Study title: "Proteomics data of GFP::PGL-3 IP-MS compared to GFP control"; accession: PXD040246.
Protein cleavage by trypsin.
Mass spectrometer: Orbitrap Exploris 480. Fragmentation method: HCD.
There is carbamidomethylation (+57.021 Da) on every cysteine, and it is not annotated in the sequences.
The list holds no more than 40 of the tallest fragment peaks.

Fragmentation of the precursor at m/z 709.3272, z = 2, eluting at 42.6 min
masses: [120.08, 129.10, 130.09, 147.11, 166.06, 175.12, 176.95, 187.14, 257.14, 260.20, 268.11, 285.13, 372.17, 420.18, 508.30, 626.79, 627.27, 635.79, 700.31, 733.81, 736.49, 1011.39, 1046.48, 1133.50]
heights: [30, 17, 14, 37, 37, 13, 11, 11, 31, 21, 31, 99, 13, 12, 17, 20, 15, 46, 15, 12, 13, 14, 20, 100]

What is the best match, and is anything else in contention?
FHSDEYMTFLK
Confidence: near certain

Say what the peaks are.
y1 +K 147.11 | y2 +L 260.20 | y4 +TF 508.30 | y8 1046.48 | y9 +S 1133.50 | y10²⁺ +H 635.79 | b2 +FH 285.13 | b3 +S 372.17 | b8 1011.39 | y1-H2O 129.10 | y1-NH3 130.09 | y10-H2O²⁺ 626.79 | b10-H2O²⁺ 627.27 | a2 257.14 | prec-H2O²⁺ 700.31 | immonium F 120.08

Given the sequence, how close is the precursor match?
The theoretical value, m/z 709.3265, yields a relative error of +1.0 ppm.